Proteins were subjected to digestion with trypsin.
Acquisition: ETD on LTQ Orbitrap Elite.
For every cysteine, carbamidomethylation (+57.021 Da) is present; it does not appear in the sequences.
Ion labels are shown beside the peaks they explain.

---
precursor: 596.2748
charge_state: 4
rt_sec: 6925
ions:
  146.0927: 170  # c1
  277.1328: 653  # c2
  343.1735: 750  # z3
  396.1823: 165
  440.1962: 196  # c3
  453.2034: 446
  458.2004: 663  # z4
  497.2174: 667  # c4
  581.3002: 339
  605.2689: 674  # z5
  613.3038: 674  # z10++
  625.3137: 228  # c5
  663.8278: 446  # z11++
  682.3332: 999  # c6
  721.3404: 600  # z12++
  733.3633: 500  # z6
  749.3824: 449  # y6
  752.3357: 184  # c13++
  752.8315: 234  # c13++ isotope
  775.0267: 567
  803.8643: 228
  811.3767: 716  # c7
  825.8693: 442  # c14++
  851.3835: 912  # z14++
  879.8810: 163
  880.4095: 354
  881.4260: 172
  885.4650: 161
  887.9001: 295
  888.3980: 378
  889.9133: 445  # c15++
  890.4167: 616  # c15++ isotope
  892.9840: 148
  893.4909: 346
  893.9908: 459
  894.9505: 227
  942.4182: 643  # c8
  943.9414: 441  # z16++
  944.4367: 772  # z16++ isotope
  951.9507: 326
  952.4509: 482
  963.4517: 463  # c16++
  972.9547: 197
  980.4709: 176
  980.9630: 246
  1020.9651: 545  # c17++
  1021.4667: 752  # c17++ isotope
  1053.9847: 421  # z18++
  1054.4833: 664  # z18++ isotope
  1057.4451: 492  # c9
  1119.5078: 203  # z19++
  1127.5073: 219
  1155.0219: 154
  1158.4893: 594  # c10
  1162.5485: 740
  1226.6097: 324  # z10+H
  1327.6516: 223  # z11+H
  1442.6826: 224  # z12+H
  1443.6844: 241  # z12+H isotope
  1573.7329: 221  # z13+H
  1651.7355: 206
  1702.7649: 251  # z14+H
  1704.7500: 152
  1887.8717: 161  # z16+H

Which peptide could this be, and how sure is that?
QMYGKGEMDTFPTFKFDDPK (0.99)

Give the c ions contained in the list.
c1, c2, c3, c4, c5, c6, c7, c8, c9, c10, c13, c14, c15, c16 and c17.

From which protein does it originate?
ATP synthase peripheral stalk subunit F6, mitochondrial (Atp5pf, P97450), residues 80 to 99.

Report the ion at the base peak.
Peak m/z 682.3332 -> c6: the first 6 residues (QMYGKG), charge 1+.